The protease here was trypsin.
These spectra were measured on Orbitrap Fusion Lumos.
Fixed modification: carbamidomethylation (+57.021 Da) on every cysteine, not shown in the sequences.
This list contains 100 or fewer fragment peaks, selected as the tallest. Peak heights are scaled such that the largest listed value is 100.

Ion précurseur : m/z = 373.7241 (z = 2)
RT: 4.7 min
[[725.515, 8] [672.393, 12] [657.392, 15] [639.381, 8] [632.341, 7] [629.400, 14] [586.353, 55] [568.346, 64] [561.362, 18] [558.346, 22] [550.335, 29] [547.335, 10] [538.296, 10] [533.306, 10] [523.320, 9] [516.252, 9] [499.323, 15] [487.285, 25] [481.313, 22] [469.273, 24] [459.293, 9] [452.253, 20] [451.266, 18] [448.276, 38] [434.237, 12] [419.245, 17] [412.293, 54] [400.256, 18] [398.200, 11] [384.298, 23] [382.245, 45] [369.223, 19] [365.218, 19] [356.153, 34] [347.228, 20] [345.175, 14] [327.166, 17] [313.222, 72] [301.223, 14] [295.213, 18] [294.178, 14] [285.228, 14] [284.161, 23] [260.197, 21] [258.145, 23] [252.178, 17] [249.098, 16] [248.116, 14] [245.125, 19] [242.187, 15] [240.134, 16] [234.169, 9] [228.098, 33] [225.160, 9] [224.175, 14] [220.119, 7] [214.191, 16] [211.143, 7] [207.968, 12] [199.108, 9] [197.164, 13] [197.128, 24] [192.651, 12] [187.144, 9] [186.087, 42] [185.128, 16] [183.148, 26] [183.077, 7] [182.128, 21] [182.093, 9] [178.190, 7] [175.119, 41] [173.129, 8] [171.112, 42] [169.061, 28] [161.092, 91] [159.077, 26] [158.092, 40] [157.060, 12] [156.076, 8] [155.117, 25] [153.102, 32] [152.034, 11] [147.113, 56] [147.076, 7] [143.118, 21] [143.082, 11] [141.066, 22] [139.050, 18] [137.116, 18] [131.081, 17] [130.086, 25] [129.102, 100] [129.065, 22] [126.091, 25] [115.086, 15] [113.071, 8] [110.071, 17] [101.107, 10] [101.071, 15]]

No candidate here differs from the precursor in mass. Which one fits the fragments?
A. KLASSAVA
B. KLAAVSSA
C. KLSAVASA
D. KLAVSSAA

D
Matched fragment ions of the b and y series: 5 for A, 3 for B, 4 for C and 7 for D.

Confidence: 0.99
Labelled peaks:
* 101.11 = a1+
* 143.08 = y2-H2O+
* 161.09 = y2+
* 214.19 = a2+
* 224.18 = b2-H2O+
* 225.16 = b2-NH3+
* 240.13 = internal AVS-H2O
* 242.19 = b2+
* 258.15 = internal AVS
* 285.23 = a3+
* 295.21 = b3-H2O+
* 313.22 = b3+
* 345.18 = internal AVSS
* 384.30 = a4+
* 412.29 = b4+
* 481.31 = b5-H2O+
* 499.32 = b5+
* 568.35 = b6-H2O+
* 586.35 = b6+
* 629.40 = a7+
* 639.38 = b7-H2O+
* 657.39 = b7+